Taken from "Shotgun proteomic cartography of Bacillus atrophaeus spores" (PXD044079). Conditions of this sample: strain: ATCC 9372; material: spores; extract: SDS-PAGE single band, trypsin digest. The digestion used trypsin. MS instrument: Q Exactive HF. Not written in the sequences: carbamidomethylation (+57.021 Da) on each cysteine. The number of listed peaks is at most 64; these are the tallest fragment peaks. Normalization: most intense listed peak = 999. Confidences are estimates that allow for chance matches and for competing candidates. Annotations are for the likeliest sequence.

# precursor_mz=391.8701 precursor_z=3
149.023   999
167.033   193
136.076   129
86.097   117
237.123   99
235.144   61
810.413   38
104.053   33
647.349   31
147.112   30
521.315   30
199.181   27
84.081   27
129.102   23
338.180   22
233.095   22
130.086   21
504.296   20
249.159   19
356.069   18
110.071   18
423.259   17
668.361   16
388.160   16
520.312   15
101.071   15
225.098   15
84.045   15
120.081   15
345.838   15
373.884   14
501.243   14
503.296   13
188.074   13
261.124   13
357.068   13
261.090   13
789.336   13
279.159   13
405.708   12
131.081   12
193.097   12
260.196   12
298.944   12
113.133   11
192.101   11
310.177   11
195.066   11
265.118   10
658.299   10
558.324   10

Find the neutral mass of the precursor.
(m/z − 1.00728) × 3 = 1172.588 Da.

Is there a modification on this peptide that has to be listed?
No, there is none to report.

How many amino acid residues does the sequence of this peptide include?
The peptide has 9 residues.

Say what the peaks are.
147.112 y1, 310.177 y2, 423.259 y3, 647.349 y5, 810.413 y6, 405.708 y6²⁺, 265.118 b2, 129.102 y1-H2O, 130.086 y1-NH3, 237.123 a2, 338.180 int(SHI), 388.160 int(YSH), 501.243 int(YSHI), 84.081 imm K-NH3, 86.097 imm L/I, 110.071 imm H, 136.076 imm Y

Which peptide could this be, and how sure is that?
TYVYSHIYK (near certain)

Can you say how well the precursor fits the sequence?
With a calculated m/z of 391.8695, the error comes to +1.6 ppm.

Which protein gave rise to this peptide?
Exporter (BATR1942_02105, A0ABM5LUN2), residues 466 to 474.

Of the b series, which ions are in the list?
b2.